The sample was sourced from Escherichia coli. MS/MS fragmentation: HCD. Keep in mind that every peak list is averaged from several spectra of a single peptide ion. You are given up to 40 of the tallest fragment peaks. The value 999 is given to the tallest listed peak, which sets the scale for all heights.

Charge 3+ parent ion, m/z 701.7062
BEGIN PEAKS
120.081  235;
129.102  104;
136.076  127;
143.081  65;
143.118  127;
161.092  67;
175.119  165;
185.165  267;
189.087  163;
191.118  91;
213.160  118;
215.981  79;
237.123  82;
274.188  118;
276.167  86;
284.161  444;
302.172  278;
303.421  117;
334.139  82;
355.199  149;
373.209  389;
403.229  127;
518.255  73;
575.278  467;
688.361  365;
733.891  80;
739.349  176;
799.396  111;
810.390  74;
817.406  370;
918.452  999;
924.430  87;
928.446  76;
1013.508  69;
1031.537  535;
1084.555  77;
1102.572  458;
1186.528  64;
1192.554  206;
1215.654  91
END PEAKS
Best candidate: GSVRGN[Deamidated]KSTIALTELGDEVR
Confidence: 0.99
Mods: deamidation on N6
Intensity explained: 67%
Annotation:
918.452,y8
1031.537,y9
575.278,y5
1102.572,y10
284.161,int(STI-H2O)
373.209,int(STIA)
817.406,y7
688.361,y6
302.172,int(STI)
175.119,y1
189.087,int(ST)
403.229,y3
274.188,y2
799.396,y7-H2O
1215.654,y11
1084.555,y10-H2O
518.255,y4
161.092,int(ST-CO)